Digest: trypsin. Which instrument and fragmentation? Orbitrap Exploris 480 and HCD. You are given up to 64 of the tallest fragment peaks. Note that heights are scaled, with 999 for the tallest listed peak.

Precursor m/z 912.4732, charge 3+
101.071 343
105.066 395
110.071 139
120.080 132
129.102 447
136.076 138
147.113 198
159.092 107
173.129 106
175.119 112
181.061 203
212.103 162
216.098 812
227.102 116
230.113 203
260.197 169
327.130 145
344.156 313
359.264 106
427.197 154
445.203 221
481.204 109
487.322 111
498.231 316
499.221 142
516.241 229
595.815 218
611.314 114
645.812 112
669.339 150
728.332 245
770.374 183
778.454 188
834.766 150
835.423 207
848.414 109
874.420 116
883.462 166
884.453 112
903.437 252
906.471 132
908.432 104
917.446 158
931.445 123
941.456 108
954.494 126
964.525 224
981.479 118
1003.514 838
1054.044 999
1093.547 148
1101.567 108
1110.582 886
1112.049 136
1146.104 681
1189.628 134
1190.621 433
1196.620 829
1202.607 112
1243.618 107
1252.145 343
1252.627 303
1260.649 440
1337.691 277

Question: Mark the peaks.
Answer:
| m/z | ion |
|---|---|
| 147.113 | y1+ +K |
| 260.197 | y2+ +I |
| 359.264 | y3+ +V |
| 487.322 | y4+ +Q |
| 778.454 | y6+ +YQ |
| 964.525 | y7+ +W |
| 1190.621 | y9+ +PE |
| 595.815 | y9++ |
| 1337.691 | y10+ +F |
| 1003.514 | y16++ |
| 1054.044 | y17++ +T |
| 1110.582 | y18++ +I |
| 1146.104 | y19++ +A |
| 1196.620 | y20++ +T |
| 1260.649 | y21++ +Q |
| 216.098 | b2+ +SQ |
| 344.156 | b3+ +Q |
| 445.203 | b4+ +T |
| 516.241 | b5+ +A |
| 129.102 | y1-H2O+ |
| 1101.567 | y18-H2O++ |
| 1252.145 | y21-NH3++ |
| 327.130 | b3-NH3+ |
| 427.197 | b4-H2O+ |
| 498.231 | b5-H2O+ |
| 499.221 | b5-NH3+ |
| 611.314 | b6-H2O+ |
| 906.471 | parent-H2O+++ |
| 212.103 | int QT-H2O |
| 227.102 | int PE |
| 230.113 | int QT |
| 101.071 | immonium Q |
| 120.080 | immonium F |
| 136.076 | immonium Y |
| 159.092 | immonium W |

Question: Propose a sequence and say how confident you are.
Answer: {"SQQTAITPTRAQDFPEWYQQVIK": "90%"}

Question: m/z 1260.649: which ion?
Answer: Assignment for m/z 1260.649: y21++, i.e. the last 21 residues (QTAITPTRAQDFPEWYQQVIK), charge 2+.